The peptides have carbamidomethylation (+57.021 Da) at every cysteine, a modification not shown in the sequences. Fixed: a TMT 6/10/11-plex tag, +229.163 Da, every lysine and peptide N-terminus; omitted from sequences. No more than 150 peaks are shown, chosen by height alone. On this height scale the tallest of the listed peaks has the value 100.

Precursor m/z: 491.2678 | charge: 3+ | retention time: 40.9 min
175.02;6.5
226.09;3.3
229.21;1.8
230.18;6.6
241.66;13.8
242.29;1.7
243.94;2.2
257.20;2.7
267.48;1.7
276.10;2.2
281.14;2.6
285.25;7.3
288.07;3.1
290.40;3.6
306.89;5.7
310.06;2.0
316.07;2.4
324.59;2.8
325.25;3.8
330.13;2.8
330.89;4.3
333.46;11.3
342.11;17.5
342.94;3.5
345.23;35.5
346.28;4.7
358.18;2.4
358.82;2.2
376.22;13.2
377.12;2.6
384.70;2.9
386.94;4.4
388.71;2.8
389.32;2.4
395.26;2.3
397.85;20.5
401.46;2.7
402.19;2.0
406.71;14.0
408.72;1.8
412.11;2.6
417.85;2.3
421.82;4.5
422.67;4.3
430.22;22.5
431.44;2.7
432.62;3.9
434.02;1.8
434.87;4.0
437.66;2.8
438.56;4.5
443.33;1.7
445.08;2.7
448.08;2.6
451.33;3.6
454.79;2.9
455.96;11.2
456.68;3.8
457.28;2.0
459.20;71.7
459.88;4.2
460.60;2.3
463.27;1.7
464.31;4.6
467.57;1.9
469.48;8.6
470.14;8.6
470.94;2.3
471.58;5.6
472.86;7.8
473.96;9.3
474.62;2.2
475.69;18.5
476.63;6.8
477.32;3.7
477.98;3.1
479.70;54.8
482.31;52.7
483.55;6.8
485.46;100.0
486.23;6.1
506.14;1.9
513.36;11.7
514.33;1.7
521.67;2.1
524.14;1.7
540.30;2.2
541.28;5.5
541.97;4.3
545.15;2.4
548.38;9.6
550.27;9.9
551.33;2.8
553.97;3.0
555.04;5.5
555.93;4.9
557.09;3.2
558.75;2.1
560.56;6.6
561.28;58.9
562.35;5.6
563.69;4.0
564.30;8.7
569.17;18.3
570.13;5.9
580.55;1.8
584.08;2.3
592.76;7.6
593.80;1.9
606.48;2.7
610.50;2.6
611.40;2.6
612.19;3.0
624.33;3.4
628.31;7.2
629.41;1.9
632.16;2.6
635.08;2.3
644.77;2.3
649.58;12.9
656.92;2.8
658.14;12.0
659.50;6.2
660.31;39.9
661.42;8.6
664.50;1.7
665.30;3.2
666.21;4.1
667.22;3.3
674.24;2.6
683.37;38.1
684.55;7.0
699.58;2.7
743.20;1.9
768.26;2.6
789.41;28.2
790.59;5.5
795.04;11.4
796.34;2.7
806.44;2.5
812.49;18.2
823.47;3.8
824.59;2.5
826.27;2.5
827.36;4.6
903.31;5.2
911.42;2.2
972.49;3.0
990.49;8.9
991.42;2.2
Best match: TVMVENSHGLR [99%]
Mass error: -0.0 ppm | Cleavages seen: 8 of 10 | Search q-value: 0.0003 | Termini: one end was not made by the enzyme
Assigned peaks: 175.02 (y1), 241.66 (y4++), 342.11 (y6++), 345.23 (y3), 397.85 (y7-H2O++), 406.71 (y7++), 430.22 (b2), 482.31 (y4), 485.46 (precursor-H2O+++), 561.28 (b3), 562.35 (b3 isotope), 564.30 (b8++), 569.17 (y5), 570.13 (y5 isotope), 649.58 (b10++), 660.31 (b4), 661.42 (b4 isotope), 683.37 (y6), 684.55 (y6 isotope), 789.41 (b5), 790.59 (b5 isotope), 812.49 (y7), 911.42 (y8), 990.49 (b7), 991.42 (b7 isotope)

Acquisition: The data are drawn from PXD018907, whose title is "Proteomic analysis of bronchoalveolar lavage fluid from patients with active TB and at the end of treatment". Source species: Homo sapiens. BALF supernatant filtered, concentrated, albumin/IgG depleted, acetone precipitated, FASP trypsin digestion, TMT 10-plex labelling, pooled, C18 StageTip high-pH fractionation (10 fractions); nanoLC C18, Orbitrap Fusion Lumos, positive DDA SPS-MS3. Sample conditions: material: bronchoalveolar lavage fluid supernatant; mixed groups: active TB pretreatment and end of treatment in one TMT set; extract: albumin and IgG depleted, C18 StageTip fractionated peptides; fraction: fraction 3. The peptides come from proteins digested with trypsin. Instrument = Orbitrap Fusion Lumos; fragmentation = CID. Fragment tolerance: 0.5 m/z.